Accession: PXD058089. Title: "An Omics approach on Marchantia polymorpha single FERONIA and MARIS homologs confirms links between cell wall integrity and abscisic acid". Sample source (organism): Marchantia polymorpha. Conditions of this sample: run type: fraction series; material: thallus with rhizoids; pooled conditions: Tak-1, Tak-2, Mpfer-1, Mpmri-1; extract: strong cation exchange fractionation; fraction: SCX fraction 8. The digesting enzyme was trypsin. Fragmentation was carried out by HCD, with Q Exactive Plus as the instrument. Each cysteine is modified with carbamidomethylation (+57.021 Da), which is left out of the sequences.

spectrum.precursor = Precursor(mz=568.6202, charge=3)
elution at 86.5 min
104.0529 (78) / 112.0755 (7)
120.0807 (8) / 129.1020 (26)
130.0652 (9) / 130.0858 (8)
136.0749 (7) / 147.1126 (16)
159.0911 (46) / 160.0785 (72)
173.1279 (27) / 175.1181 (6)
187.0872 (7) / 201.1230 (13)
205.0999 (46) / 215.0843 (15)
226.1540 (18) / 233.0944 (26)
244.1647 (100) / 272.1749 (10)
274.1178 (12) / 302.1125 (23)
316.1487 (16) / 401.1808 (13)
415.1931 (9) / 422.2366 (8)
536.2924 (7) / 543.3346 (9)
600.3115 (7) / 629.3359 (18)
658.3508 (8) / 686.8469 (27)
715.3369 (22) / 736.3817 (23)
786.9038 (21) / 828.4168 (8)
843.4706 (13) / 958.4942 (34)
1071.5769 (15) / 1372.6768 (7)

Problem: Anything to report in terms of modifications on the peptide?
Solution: No reportable modification.

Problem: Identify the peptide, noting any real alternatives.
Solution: MTVDWIDGKDWLPK
Match confidence: 0.99

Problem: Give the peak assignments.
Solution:
y1 147.1126
y2 244.1647
y4 543.3346
y5 658.3508
y7 843.4706
y7²⁺ 422.2366
y8 958.4942
y9 1071.5769
y9²⁺ 536.2924
y10²⁺ 629.3359
y11 1372.6768
y11²⁺ 686.8469
y12²⁺ 736.3817
y13²⁺ 786.9038
b2 233.0944
y1-H2O 129.1020
y1-NH3 130.0858
y2-H2O 226.1540
b2-H2O 215.0843
a2 205.0999
internal TV-CO 173.1279
internal TV 201.1230
internal DW-CO 274.1178
internal DW 302.1125
internal TVD 316.1487
internal VDW 401.1808
internal DWI 415.1931
M immonium 104.0529
W immonium 159.0911